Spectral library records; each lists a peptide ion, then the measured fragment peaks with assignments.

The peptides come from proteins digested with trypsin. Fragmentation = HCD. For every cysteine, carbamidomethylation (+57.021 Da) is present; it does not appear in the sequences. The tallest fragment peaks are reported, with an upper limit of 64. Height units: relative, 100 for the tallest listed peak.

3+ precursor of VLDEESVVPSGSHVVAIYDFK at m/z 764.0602
mz:147.11, height:21, annotation:y1
mz:159.11, height:8
mz:175.12, height:17
mz:185.16, height:80, annotation:a2
mz:187.11, height:18
mz:201.12, height:17
mz:213.09, height:9
mz:213.16, height:31, annotation:b2
mz:217.08, height:17
mz:229.12, height:25
mz:244.09, height:10
mz:245.08, height:34
mz:294.18, height:46, annotation:y2
mz:298.14, height:21
mz:326.17, height:15
mz:328.19, height:29, annotation:b3
mz:358.16, height:9, annotation:LDE internal
mz:374.12, height:30, annotation:DEE internal
mz:391.13, height:31
mz:443.14, height:28
mz:447.26, height:18, annotation:VAIY internal
mz:487.20, height:10, annotation:LDEE internal
mz:542.21, height:27
mz:560.22, height:8
mz:563.78, height:8
mz:565.27, height:23, annotation:PSGSHV internal
mz:572.27, height:19, annotation:y4
mz:590.26, height:9
mz:664.34, height:23
mz:679.38, height:8
mz:692.34, height:9
mz:710.37, height:92, annotation:y13++
mz:726.36, height:9
mz:735.38, height:16
mz:736.37, height:8
mz:756.40, height:22, annotation:y6
mz:759.90, height:22, annotation:y14++
mz:760.40, height:23, annotation:y14++ isotope
mz:761.41, height:27
mz:805.43, height:22
mz:808.41, height:9
mz:816.91, height:20
mz:848.46, height:20
mz:852.95, height:8, annotation:y16++
mz:855.46, height:17, annotation:y7
mz:892.45, height:19
mz:907.43, height:9
mz:952.50, height:20
mz:954.53, height:8, annotation:y8
mz:963.48, height:8
mz:983.52, height:8
mz:1011.53, height:8
mz:1039.53, height:65
mz:1040.52, height:35
mz:1050.52, height:20
mz:1058.55, height:10
mz:1126.56, height:35
mz:1138.59, height:26
mz:1179.55, height:10
mz:1274.63, height:8
mz:1402.74, height:8
mz:1419.73, height:100, annotation:y13
mz:1518.78, height:10, annotation:y14
mz:1519.76, height:9
Conf.: 0.99

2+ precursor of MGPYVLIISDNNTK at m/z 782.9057
mz:141.10, height:8
mz:147.11, height:17, annotation:y1
mz:155.08, height:11
mz:159.09, height:30
mz:169.10, height:29
mz:173.09, height:7
mz:175.12, height:13
mz:183.90, height:7
mz:199.18, height:8
mz:201.12, height:10
mz:205.81, height:6
mz:213.09, height:7
mz:229.12, height:7
mz:233.13, height:43
mz:240.13, height:34
mz:242.15, height:11
mz:244.09, height:10
mz:245.08, height:12
mz:261.12, height:49
mz:283.14, height:7
mz:286.12, height:15, annotation:b3
mz:288.20, height:10
mz:299.17, height:12
mz:308.01, height:8
mz:311.17, height:10
mz:318.15, height:19, annotation:GPY internal
mz:333.18, height:13
mz:360.19, height:38, annotation:PYV internal
mz:396.14, height:15
mz:421.19, height:36, annotation:a4
mz:449.19, height:8, annotation:b4
mz:471.75, height:9
mz:475.18, height:14
mz:476.25, height:35, annotation:y4
mz:520.26, height:18, annotation:a5
mz:548.26, height:10, annotation:b5
mz:591.28, height:12, annotation:y5
mz:596.62, height:10
mz:678.30, height:79, annotation:y6
mz:689.32, height:13
mz:720.34, height:17
mz:731.40, height:14
mz:773.39, height:11, annotation:y7-H2O
mz:774.37, height:12, annotation:y7-NH3
mz:788.40, height:35
mz:791.39, height:85, annotation:y7
mz:846.43, height:40
mz:866.45, height:13
mz:904.47, height:72, annotation:y8
mz:945.50, height:14
mz:966.50, height:10
mz:1017.56, height:100, annotation:y9
mz:1018.55, height:74
mz:1116.63, height:17, annotation:y10
mz:1133.57, height:15
mz:1241.52, height:13
mz:1324.68, height:14
Conf.: 0.99

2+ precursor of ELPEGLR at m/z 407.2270
mz:141.07, height:3
mz:147.11, height:7
mz:158.09, height:4, annotation:y1-NH3
mz:170.12, height:3
mz:174.99, height:3
mz:175.12, height:13, annotation:y1
mz:197.13, height:22
mz:199.11, height:13, annotation:PE-CO internal
mz:215.14, height:60, annotation:a2
mz:225.12, height:5, annotation:b2-H2O
mz:227.10, height:10, annotation:PE internal
mz:233.17, height:3
mz:243.13, height:5, annotation:b2
mz:262.14, height:5
mz:277.16, height:3, annotation:y5-H2O++
mz:283.14, height:2
mz:284.12, height:5, annotation:PEG internal
mz:286.16, height:79, annotation:y5++
mz:286.19, height:1
mz:288.20, height:2, annotation:y2
mz:294.18, height:4
mz:304.16, height:1
mz:310.19, height:2
mz:328.20, height:2, annotation:y3-NH3
mz:345.22, height:47, annotation:y3
mz:369.21, height:3
mz:397.21, height:3, annotation:LPEG internal
mz:425.20, height:2
mz:456.25, height:7, annotation:y4-H2O
mz:457.25, height:3
mz:474.27, height:57, annotation:y4
mz:535.30, height:2
mz:553.31, height:4, annotation:y5-H2O
mz:554.29, height:7, annotation:y5-NH3
mz:571.32, height:100, annotation:y5
mz:602.36, height:2
mz:683.31, height:3
Conf.: 0.99